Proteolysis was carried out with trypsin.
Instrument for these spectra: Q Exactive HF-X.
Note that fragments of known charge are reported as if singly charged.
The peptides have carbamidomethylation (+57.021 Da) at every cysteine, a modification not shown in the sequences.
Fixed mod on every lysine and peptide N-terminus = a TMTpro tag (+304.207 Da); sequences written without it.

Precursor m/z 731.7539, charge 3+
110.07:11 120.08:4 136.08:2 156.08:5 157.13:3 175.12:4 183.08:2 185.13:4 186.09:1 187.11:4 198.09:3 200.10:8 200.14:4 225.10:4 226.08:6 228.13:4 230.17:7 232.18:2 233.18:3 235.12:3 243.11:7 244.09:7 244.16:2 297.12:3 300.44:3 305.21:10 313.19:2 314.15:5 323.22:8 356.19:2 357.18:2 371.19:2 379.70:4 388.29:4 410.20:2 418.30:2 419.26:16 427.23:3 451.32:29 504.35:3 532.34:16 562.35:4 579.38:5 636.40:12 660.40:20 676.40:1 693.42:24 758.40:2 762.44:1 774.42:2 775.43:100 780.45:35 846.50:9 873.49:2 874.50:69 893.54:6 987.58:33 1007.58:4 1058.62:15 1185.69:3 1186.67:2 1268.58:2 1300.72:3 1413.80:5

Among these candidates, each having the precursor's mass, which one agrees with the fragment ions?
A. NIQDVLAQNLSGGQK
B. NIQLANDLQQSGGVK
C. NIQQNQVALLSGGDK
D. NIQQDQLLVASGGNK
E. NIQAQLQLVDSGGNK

The answer is A.

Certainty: secure
Ions assigned:
y1+: 451.32
y2+: 579.38
y3+: 636.40
y4+: 693.42
y5+: 780.45
y6+: 893.54
y7+: 1007.58
b1+: 419.26
b2+: 532.34
b3+: 660.40
b4+: 775.43
b5+: 874.50
b6+: 987.58
b7+: 1058.62
b8+: 1186.67
b9+: 1300.72
b10+: 1413.80
y2-NH3+: 562.35
y4-NH3+: 676.40
y5-H2O+: 762.44
b4-NH3+: 758.40
a2+: 504.35
a5+: 846.50
internal-LA-CO: 157.13
internal-LA: 185.13
internal-GQ: 186.09
internal-AQ: 200.10
internal-NL-CO: 200.14
internal-NL: 228.13
internal-QN: 243.11
internal-QD: 244.09
internal-LAQ: 313.19
internal-AQN: 314.15
internal-QNL: 356.19
internal-IQD: 357.18
internal-LAQN: 427.23
intact tag: 305.21